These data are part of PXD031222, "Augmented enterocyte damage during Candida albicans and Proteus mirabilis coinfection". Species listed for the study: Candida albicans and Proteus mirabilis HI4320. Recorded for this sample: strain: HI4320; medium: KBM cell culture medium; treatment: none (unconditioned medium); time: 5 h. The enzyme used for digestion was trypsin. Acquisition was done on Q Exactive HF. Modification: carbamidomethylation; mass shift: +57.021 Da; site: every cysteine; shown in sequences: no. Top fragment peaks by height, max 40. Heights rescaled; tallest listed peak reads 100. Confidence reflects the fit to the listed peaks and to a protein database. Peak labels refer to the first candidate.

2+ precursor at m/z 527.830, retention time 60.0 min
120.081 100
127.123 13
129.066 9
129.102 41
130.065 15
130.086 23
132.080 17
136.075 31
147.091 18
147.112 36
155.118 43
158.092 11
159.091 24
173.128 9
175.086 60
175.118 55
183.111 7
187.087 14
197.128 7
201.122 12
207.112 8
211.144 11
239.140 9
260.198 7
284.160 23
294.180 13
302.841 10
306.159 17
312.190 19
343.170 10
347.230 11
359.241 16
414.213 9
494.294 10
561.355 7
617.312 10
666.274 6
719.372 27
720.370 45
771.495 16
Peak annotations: 147.112 is y1, 260.198 is y2, 347.230 is y3, 561.355 is y5, 771.495 is y7, 155.118 is b1, 284.160 is b2, 494.294 is b4, 129.102 is y1-H2O, 130.086 is y1-NH3, 239.140 is b4-NH3²⁺, 127.123 is a1, 294.180 is internal PLT-H2O, 312.190 is internal PLT
Top candidate: [Delta:H(2)C(2)]-KEPLTISLK
How sure: medium, 80%
Neutral mass: 1053.645 Da